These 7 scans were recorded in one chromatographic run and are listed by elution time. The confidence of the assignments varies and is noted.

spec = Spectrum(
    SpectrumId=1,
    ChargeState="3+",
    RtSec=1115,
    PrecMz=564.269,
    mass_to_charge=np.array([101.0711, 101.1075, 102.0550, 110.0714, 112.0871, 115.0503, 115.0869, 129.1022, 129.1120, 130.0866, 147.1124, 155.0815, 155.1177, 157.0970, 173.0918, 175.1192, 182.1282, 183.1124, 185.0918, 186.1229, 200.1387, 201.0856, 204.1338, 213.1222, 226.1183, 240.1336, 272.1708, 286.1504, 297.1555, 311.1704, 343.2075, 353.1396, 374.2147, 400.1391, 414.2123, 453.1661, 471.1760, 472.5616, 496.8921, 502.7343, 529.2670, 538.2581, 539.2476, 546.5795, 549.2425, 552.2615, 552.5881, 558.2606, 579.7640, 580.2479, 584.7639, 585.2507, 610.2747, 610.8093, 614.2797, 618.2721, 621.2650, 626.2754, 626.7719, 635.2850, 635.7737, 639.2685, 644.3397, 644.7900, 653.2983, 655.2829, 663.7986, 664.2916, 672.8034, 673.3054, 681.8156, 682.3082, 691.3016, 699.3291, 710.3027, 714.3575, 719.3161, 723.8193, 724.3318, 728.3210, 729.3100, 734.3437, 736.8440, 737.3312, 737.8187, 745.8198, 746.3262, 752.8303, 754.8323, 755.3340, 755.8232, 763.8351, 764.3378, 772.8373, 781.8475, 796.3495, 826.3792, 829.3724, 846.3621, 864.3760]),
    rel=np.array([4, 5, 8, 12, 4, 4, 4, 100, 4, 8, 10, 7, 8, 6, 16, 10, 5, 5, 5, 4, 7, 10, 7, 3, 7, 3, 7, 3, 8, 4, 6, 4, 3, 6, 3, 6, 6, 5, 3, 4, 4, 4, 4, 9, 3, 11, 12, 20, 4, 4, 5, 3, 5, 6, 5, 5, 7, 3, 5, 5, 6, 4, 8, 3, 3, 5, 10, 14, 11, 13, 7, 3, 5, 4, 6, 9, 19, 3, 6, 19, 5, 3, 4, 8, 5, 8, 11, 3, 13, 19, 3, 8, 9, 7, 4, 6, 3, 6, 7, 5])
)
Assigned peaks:
147.11,y1
204.13,y2
400.14,y4
471.18,y5
639.27,y7
710.30,y8
864.38,y10
539.25,y12++
653.30,y16++
746.33,y18++
781.85,y19++
200.14,b2
414.21,b10++
610.81,b15++
772.84,b19++
129.10,y1-H2O
130.09,y1-NH3
186.12,y2-H2O
453.17,y5-H2O
846.36,y10-H2O
672.80,y17-H2O++
737.82,y18-NH3++
182.13,b2-H2O
183.11,b2-NH3
311.17,b3-H2O
185.09,b4-NH3++
763.84,b19-H2O++
101.11,a1
558.26,p-H2O+++
226.12,internal PGA
240.13,internal APA
297.16,internal GAPA
102.06,imm(E)
112.09,imm(R-NH3)
129.11,imm(R)
673.31,y17-H2O++ M+1
764.34,b19-H2O++ M+1
Call: KAEGGGGGGRPGAPAAGDGK, carrying an aluminium ion in place of three protons (+23.958 Da) at an undetermined site [probable, 90%]
Source protein: Heterogeneous nuclear ribonucleoprotein U (HNRNPU, Q00839)

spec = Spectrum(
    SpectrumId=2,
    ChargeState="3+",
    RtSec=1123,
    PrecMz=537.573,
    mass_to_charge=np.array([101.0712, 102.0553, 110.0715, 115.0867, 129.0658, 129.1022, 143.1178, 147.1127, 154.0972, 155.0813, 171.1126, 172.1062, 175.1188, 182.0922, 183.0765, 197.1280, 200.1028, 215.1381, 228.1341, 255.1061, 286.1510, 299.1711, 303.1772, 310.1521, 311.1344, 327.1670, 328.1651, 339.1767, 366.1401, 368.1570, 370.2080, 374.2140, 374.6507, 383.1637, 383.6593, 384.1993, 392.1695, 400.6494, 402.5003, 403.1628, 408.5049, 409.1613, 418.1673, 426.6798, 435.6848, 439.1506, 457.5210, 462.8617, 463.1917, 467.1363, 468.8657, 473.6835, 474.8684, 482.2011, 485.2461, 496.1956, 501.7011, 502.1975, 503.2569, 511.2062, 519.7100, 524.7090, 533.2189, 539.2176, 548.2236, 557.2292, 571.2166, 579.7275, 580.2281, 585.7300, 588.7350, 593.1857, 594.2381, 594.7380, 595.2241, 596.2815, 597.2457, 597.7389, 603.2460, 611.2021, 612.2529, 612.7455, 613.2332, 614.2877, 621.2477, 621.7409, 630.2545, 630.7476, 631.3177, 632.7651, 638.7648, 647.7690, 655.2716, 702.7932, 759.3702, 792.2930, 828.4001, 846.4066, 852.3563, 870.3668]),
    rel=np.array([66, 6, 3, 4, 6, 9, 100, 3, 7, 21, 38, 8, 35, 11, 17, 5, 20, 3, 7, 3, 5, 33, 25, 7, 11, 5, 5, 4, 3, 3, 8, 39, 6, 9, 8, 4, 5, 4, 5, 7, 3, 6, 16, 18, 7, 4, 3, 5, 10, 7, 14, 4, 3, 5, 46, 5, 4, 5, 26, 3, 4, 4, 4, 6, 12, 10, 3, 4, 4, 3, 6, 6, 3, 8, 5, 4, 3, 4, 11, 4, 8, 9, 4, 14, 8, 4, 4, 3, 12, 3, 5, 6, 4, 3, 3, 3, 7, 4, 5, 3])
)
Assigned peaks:
175.12,y1
303.18,y2
374.21,y3
503.26,y4
631.32,y5
759.37,y6
846.41,y7
557.23,y10++
171.11,b2
299.17,b3
370.21,b4
286.15,y2-NH3
485.25,y4-H2O
614.29,y5-NH3
828.40,y7-H2O
519.71,y9-H2O++
548.22,y10-H2O++
612.25,y11-H2O++
612.75,y11-NH3++
647.77,y12-H2O++
143.12,a2
172.11,internal QA-CO
200.10,internal QA
228.13,internal VQ
101.07,imm(Q)
102.06,imm(E)
Call: AVQAQGGESQQEAQR, carrying an aluminium ion in place of three protons (+23.958 Da) at an undetermined site [probable, 90%]
Source protein: Nuclear mitotic apparatus protein 1 (NUMA1, Q14980)

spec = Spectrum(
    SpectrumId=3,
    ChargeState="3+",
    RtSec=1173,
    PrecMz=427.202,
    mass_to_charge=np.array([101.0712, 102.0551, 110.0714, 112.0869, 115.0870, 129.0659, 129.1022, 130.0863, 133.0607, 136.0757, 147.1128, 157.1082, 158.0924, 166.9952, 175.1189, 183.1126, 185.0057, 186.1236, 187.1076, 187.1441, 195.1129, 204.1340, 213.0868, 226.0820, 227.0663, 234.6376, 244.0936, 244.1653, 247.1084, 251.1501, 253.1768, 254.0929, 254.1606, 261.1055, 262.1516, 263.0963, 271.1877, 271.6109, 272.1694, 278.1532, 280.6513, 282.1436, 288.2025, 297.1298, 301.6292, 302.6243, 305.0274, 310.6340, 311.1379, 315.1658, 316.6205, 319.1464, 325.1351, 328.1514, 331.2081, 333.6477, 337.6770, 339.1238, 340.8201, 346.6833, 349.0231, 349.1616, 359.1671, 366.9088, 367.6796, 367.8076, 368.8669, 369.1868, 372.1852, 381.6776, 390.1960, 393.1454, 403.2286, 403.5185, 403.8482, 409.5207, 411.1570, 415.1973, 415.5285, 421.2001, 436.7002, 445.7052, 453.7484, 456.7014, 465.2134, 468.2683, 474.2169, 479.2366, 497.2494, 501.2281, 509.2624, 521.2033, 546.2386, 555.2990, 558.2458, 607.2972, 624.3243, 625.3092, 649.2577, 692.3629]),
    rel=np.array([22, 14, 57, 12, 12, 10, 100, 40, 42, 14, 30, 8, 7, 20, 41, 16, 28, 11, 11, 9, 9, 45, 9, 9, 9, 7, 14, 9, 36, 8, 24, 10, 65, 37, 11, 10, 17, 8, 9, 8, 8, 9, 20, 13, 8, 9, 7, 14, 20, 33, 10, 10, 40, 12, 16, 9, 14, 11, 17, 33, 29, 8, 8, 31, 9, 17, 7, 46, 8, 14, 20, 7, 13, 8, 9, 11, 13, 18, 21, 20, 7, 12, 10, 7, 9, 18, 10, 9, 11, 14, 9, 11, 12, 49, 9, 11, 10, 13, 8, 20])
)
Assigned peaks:
147.11,y1
204.13,y2
390.20,y4
254.16,b2
393.15,b3
521.20,b4
261.11,b4++
649.26,b5
325.14,b5++
381.68,b6++
445.71,b7++
474.22,b8++
129.10,y1-H2O
130.09,y1-NH3
186.12,y2-H2O
187.11,y2-NH3
315.17,y3-H2O
372.19,y4-H2O
501.23,y5-NH3
316.62,b5-NH3++
436.70,b7-H2O++
465.21,b8-H2O++
558.25,b10-H2O++
421.20,p-H2O+++
226.08,internal GEG-H2O
244.09,internal GEG
101.07,imm(Q)
102.06,imm(E)
112.09,imm(R-NH3)
Call: RPDQQLQGEGK plus an aluminium ion in place of three protons (+23.958 Da), site not determined [probable, 90%]
Source protein: SERPINE1 mRNA-binding protein 1 (SERBP1, Q8NC51)

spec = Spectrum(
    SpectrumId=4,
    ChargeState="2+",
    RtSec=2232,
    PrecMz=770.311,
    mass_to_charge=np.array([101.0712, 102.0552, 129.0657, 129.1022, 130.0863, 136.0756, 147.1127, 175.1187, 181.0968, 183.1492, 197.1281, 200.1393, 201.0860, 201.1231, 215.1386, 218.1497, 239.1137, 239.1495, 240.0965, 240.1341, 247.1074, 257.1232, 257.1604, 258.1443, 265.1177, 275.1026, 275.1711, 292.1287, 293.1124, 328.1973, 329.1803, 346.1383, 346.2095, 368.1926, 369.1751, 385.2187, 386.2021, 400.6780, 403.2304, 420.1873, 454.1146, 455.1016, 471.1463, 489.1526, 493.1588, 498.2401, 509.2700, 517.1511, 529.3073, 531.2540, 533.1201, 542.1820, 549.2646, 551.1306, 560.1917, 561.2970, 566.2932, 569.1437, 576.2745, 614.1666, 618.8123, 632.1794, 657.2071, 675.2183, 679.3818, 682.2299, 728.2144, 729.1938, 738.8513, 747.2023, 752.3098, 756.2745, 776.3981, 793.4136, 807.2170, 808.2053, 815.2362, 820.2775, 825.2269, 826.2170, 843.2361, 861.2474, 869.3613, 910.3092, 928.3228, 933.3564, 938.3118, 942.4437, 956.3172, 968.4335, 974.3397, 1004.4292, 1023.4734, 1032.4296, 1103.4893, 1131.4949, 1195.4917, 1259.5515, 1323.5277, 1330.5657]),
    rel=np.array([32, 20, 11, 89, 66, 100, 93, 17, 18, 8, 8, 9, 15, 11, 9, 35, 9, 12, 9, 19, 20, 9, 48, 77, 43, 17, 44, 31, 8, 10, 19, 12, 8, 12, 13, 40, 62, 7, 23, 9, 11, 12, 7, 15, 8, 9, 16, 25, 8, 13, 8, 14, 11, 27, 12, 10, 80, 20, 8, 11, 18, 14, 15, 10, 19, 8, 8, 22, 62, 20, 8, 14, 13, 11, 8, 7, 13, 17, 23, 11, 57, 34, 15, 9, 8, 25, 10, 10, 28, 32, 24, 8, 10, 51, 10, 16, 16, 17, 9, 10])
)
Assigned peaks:
147.11,y1
275.17,y2
403.23,y3
566.29,y4
679.38,y5
793.41,y6
1023.47,y8
293.11,b2
517.15,b4
632.18,b5
747.20,b6
861.25,b7
974.34,b8
129.10,y1-H2O
130.09,y1-NH3
257.16,y2-H2O
258.14,y2-NH3
385.22,y3-H2O
386.20,y3-NH3
549.26,y4-NH3
776.40,y6-NH3
275.10,b2-H2O
346.14,b3-H2O
614.17,b5-H2O
729.19,b6-H2O
843.24,b7-H2O
956.32,b8-H2O
102.06,a1
265.12,a2
489.15,a4
257.12,internal QQ
292.13,internal YQ
420.19,internal YQQ
455.10,internal AE(al)DD
101.07,imm(Q)
136.08,imm(Y)
Call: EYAEDDNIYQQK, carrying an aluminium ion in place of three protons (+23.958 Da) at an undetermined site [probable, 90%]
Source protein: Ubiquitin thioesterase OTUB1 (OTUB1, Q96FW1)

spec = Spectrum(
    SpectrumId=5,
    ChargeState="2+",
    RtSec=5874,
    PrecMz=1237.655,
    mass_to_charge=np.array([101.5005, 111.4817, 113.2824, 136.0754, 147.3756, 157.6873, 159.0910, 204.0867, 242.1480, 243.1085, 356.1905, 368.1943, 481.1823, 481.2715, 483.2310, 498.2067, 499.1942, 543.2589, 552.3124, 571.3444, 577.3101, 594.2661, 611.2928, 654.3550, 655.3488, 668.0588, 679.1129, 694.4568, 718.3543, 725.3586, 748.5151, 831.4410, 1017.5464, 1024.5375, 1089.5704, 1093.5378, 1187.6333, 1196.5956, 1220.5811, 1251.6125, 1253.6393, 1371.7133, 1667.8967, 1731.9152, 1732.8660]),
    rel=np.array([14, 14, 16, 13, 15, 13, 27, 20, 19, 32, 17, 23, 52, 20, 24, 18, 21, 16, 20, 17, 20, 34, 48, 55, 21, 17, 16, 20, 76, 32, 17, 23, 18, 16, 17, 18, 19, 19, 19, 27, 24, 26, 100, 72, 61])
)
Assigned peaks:
718.35,y6
831.44,y7
1017.55,y9
1731.92,y16
243.11,b2
654.36,y6-CH4SO
498.21,b4-H2O
499.19,b4-NH3
611.29,b5-H2O
725.36,b6-NH3
368.19,internal PAQA
136.08,imm(Y)
159.09,imm(W)
Call: QNWSLLPAQAIYASVLPGELM(ox)R at M+1 [uncertain, 60%]

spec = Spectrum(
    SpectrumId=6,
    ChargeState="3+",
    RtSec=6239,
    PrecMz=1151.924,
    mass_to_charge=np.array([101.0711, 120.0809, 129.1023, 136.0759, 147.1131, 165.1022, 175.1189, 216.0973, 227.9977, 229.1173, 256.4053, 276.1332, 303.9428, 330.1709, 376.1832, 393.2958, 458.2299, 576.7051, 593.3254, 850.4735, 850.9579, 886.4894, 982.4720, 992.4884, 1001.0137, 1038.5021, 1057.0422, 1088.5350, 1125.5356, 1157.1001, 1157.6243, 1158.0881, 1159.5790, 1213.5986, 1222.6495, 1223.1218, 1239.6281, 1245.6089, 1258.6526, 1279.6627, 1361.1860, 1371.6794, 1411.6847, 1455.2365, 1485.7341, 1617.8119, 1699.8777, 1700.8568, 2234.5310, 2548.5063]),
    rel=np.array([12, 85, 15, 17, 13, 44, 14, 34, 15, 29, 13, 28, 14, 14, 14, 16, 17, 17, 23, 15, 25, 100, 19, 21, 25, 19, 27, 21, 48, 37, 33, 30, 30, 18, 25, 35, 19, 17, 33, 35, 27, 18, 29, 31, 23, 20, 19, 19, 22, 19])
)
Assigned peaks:
147.11,y1
593.33,y5
886.49,y7
1088.54,y9
1159.58,y10
1258.65,y11
850.96,y15++
1001.01,y18++
1157.62,y21++
1223.12,y22++
1279.66,y23++
1361.19,y24++
1455.24,y26++
229.12,b2
330.17,b3
129.10,y1-H2O
992.49,y18-NH3++
216.10,internal TN
120.08,imm(F)
136.08,imm(Y)
Call: LDTNTSTYLMSLLANDTLN(deam)IVASDHRPFTTK [uncertain, 45%] or LDTNTSTYLMSLLAN(deam)DTLNIVASDHRPFTTK [outside chance, 30%]
Positional isomers that this scan does not fully resolve.

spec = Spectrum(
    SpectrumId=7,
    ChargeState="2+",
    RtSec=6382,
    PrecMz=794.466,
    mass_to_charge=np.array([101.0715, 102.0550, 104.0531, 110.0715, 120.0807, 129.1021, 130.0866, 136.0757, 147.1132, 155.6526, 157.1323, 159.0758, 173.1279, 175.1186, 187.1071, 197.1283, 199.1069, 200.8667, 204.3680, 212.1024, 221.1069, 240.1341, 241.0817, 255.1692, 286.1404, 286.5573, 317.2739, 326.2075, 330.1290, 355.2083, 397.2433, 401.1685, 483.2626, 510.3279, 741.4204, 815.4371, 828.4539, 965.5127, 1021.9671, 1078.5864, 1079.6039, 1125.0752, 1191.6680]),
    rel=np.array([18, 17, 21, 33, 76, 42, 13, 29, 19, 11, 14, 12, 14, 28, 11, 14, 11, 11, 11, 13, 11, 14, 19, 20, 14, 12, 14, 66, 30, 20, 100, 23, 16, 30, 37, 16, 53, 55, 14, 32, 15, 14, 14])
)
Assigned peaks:
175.12,y1
741.42,y6
828.45,y7
965.51,y8
483.26,y8++
1078.59,y9
1191.67,y10
255.17,b2
326.21,b3
397.24,b4
510.33,b5
101.07,imm(Q)
102.06,imm(E)
110.07,imm(H)
Call: (fo)-LLAALLHSPQLVER [probable, 90%]
Intensity explained: 49%
Source protein: Protein NCBP2AS2 (NCBP2AS2, Q69YL0)
Order not fixed by the main ion series: L1-L2, P9-E13

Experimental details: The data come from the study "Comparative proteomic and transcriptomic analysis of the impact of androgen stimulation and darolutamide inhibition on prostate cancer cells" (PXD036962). Sampled organism(s): Homo sapiens. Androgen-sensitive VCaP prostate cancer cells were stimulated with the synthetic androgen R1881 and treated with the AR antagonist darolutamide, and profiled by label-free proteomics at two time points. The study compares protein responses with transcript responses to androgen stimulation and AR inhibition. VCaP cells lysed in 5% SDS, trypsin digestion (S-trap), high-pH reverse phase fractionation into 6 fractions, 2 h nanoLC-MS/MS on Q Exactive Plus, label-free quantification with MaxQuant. Recorded for this sample: strain: VCaP; material: prostate cancer cell line. Protease used: trypsin. Spectra from Q Exactive Plus, fragmentation method HCD.